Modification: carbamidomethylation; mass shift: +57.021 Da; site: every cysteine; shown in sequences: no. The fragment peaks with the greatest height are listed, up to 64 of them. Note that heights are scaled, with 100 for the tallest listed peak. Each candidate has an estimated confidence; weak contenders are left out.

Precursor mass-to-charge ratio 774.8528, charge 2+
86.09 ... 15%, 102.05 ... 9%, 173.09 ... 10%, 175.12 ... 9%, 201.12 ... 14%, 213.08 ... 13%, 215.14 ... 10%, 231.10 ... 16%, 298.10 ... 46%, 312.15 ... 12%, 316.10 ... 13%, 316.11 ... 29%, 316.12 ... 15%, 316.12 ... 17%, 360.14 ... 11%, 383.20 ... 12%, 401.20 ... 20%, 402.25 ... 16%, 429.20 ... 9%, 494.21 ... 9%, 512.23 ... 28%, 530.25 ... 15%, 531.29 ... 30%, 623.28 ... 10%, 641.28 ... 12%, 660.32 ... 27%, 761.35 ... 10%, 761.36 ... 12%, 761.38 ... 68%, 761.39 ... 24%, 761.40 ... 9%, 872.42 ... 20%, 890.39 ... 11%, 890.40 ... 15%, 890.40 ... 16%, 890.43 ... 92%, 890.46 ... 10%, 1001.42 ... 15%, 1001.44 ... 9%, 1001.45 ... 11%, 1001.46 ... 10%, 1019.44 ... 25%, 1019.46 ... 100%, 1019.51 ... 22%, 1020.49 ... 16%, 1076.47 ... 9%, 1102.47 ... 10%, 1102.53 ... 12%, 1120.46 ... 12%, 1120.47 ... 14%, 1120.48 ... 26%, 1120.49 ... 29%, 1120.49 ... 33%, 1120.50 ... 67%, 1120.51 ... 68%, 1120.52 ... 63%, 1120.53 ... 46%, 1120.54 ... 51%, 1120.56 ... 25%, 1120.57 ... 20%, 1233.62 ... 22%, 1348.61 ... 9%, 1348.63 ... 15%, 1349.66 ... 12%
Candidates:
  EADLTEETEENLR (almost certain, 99%)
Modifications: none
Calculated mass: 1547.6951 Da
Error: -2.6 ppm
Cleavages seen: 9 of 12
Species: Homo sapiens
Residues the ladder does not order: E1-A2, N11-R13
Matched peaks: 402.25 [y3] | 531.29 [y4] | 660.32 [y5] | 761.38 [y6] | 890.43 [y7] | 1019.46 [y8] | 1120.51 [y9] | 1233.62 [y10] | 1348.63 [y11] | 316.12 [b3] | 429.20 [b4] | 530.25 [b5] | 872.42 [y7-H2O] | 1001.45 [y8-H2O] | 298.10 [b3-H2O] | 512.23 [b5-H2O] | 641.28 [b6-H2O] | 401.20 [a4] | 231.10 [internal TE] | 360.14 [internal TEE] | 86.09 [Imm-L/I]

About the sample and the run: Derived from Homo sapiens. Proteolysis was carried out with trypsin. Spectra were acquired on TripleTOF 5600.